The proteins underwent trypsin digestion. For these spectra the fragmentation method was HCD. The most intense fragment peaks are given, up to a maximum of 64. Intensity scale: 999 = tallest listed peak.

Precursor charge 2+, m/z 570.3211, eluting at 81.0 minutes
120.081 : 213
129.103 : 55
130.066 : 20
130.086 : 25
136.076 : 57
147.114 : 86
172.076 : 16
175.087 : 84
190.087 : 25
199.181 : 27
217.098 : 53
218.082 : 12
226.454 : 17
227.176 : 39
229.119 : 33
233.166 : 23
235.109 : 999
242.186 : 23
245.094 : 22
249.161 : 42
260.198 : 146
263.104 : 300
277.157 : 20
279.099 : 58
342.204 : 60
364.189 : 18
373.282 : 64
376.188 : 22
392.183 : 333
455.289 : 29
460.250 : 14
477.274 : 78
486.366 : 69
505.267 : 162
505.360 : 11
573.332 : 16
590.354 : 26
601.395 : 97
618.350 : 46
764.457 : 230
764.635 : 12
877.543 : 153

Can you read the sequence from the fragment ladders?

Precursor m/z 570.3211 at 2+ works out to 1138.628 Da neutral mass.

Start at 19.018 (water plus a proton) and follow the y series from the C-terminus:
y1 147.114: +128.096 = K
y2 260.198: +113.084 = L/I
y3 373.282: +113.084 = L/I
y4 486.366: +113.084 = L/I
y5 601.395: +115.029 = D
y6 764.457: +163.062 = Y
y7 877.543: +113.086 = L/I
From the final y ion to the full peptide (MH+): 262.09 = perhaps D + F, or M + M (order unknown)

b series, read from the N-terminus, starting from a proton (1.007):
b2 263.104: +262.097 = perhaps D + F, or M + M (order unknown)
b3 376.188: +113.084 = L/I

What the steps support is <gap 262.097>LYDLLLK; they leave the rest open. Each L may be isoleucine.

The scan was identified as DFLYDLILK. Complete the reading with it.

- DF: calculated 262.095, observed 262.097
Its calculated mass is 1138.627 Da, and the precursor gives 1138.628.

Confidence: almost certain
Peak identities: y1 at 147.114, y2 at 260.198, y3 at 373.282, y4 at 486.366, y5 at 601.395, y6 at 764.457, y7 at 877.543, b2 at 263.104, b3 at 376.188, y1-H2O at 129.103, y1-NH3 at 130.086, y2-H2O at 242.186, b2-H2O at 245.094, a2 at 235.109, int(LI-CO) at 199.181, int(LI) at 227.176, int(DL) at 229.119, int(LY-CO) at 249.161, int(LY) at 277.157, int(YD) at 279.099, int(DLI) at 342.204, int(LYD) at 392.183, int(DLIL) at 455.289, int(LYDL) at 505.267, imm F at 120.081, imm Y at 136.076